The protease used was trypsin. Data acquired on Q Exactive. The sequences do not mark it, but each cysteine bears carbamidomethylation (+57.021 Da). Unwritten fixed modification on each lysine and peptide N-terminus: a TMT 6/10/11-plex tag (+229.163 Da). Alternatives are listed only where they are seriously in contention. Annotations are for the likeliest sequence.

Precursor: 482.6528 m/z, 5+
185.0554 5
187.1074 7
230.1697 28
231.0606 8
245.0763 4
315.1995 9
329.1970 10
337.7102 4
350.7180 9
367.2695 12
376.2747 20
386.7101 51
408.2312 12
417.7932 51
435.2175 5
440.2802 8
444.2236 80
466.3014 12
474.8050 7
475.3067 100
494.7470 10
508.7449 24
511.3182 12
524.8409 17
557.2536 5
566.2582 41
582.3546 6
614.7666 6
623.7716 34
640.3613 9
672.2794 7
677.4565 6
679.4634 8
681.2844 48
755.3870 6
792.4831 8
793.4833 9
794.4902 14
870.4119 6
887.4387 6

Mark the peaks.
230.1697 -> intact tag; 231.0606 -> int DD; 245.0763 -> int ED; 329.1970 -> b4++; 367.2695 -> y2++; 376.2747 -> y1; 386.7101 -> b5++; 417.7932 -> y3++; 435.2175 -> b6-H2O++; 440.2802 -> b2-NH3; 444.2236 -> b6++; 466.3014 -> y4-H2O++; 475.3067 -> y4++; 508.7449 -> b7++; 511.3182 -> b3-NH3; 524.8409 -> y5++; 557.2536 -> b8-H2O++; 566.2582 -> b8++; 582.3546 -> y6++; 614.7666 -> b9-H2O++; 623.7716 -> b9++; 640.3613 -> b4-NH3; 672.2794 -> b10-H2O++; 681.2844 -> b10++; 755.3870 -> b5-NH3; 870.4119 -> b6-NH3; 887.4387 -> b6

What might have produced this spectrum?
RAAEDDEDDDVDTKK (0.99)

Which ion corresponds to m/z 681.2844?
You are looking at b10++ at m/z 681.2844, which corresponds to the first 10 residues (RAAEDDEDDD), charge 2+.

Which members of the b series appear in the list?
b4, b5, b6, b7, b8, b9 and b10.

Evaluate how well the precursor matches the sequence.
The m/z calculates to 482.6528, so the error is 0.0 ppm.

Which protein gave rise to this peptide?
Prothymosin alpha (PTMA, P06454), residues 90 to 104.